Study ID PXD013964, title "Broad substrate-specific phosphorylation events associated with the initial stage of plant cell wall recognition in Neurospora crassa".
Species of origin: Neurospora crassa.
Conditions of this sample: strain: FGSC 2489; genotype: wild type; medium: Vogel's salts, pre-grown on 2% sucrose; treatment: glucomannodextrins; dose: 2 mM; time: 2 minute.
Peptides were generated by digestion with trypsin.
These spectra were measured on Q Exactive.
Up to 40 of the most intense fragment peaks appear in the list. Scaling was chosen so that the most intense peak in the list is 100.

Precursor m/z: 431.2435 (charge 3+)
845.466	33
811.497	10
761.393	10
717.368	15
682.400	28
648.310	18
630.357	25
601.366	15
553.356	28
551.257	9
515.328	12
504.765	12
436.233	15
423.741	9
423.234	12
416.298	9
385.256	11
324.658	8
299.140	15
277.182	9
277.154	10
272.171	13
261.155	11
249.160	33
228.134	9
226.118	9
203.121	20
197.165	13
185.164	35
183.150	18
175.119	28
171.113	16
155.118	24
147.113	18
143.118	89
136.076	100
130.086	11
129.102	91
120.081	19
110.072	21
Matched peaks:
* 136.076 = imm Y
* 129.102 = y1-H2O
* 143.118 = a2
* 249.160 = internal LY-CO
* 845.466 = y6
* 682.400 = y5
* 553.356 = y4
* 110.072 = imm H
* 147.113 = y1
* 171.113 = b2
* 423.234 = y6(2+)
* 504.765 = y7(2+)
* 130.086 = y1-NH3
* 277.154 = internal LY
* 277.182 = y4(2+)
* 416.298 = y3
Suggested sequence: GLLYYEHLRK
ID confidence: 99%
Mods: none | Elemental formula: C61H94N16O15 | Theoretical neutral mass: 1290.7085 Da | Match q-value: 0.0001 | Organism: Neurospora crassa | Residues whose order the peaks leave open: G1-L2, L8-R9